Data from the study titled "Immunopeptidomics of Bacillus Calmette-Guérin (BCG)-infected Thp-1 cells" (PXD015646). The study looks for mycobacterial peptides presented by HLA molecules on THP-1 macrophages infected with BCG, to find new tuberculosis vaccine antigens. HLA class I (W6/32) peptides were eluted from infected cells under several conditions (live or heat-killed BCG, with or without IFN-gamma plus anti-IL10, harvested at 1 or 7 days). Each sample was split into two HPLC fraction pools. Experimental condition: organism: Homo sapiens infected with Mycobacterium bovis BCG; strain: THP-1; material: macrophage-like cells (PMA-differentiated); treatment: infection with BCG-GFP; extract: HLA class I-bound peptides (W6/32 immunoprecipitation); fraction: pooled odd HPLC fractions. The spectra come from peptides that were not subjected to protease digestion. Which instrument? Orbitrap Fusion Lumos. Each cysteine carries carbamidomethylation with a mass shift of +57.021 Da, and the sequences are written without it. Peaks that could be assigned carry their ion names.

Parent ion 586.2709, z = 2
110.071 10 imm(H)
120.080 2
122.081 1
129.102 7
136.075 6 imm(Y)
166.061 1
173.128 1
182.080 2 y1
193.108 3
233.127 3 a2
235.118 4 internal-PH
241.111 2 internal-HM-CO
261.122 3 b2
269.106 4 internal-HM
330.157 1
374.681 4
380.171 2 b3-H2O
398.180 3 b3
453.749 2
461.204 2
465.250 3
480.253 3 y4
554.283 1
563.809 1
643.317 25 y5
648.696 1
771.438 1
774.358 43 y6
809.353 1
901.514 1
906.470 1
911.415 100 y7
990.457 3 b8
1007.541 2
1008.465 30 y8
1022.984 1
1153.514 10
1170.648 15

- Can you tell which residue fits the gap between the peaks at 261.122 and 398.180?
  gap=137.058; residue=histidine (H); residue mass=137.059

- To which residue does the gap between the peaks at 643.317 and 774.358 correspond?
  The gap equals 131.041 and corresponds to methionine (M), which has a residue mass of 131.040.

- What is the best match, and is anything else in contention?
  YPHMYARAY
Estimated probability: 0.99
Not ruled out: nothing close

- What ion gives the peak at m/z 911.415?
  At m/z 911.415 the ion is y7, which denotes the last 7 residues (HMYARAY), charge 1+.

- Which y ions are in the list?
  y1, y4, y5, y6, y7 and y8.

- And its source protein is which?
  Regulator of nonsense transcripts 3B (UPF3B, Q9BZI7, Homo sapiens), residues 90 to 98.